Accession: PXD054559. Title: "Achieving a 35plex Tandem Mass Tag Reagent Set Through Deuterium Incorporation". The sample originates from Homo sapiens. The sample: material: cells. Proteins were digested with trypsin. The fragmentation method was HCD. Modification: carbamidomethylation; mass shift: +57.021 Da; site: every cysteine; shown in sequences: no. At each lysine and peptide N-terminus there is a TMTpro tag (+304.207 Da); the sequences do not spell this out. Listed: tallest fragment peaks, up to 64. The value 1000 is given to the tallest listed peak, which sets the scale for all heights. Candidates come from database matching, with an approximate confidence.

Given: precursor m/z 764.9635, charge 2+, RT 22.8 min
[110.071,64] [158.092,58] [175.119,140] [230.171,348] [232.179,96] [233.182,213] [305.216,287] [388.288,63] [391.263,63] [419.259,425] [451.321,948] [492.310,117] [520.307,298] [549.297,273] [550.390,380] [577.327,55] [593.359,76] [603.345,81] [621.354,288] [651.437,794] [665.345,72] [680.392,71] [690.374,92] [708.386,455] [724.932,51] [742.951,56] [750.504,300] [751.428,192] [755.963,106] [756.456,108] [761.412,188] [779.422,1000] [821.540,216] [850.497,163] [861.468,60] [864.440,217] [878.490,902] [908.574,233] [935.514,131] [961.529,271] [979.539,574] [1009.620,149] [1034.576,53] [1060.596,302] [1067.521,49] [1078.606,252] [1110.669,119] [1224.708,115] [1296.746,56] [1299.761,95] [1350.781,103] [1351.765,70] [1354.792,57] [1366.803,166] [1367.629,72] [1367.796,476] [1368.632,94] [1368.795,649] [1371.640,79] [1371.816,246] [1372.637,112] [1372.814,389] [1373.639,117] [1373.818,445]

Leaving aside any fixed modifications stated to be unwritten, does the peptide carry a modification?
Negative.

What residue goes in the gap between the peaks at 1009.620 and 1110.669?
The residue matching the gap of 101.049 is threonine (T), residue mass 101.048.

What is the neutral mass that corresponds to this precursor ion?
Subtract 1.00728 from the m/z and multiply the result by 2: 1527.912 Da.

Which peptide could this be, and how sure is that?
NTTSAVTVK (0.99)

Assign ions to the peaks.
y1 451.321; y2 550.390; y3 651.437; y4 750.504; y5 821.540; y6 908.574; y7 1009.620; y8 1110.669; b1 419.259; b2 520.307; b3 621.354; b4 708.386; b5 779.422; b6 878.490; b7 979.539; b8 1078.606; b3-H2O 603.345; b4-H2O 690.374; b5-H2O 761.412; b6-NH3 861.468; b7-H2O 961.529; b8-H2O 1060.596; a1 391.263; a2 492.310; a3 593.359; a4 680.392; a5 751.428; a6 850.497; precursor-H2O++ 755.963; precursor-NH3++ 756.456; whole tag 305.216

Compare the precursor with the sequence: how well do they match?
Referenced to the computed m/z of 764.9632, the error is +0.5 ppm.

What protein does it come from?
Large ribosomal subunit protein eL43 (RPL37A, P61513), residues 72 to 80.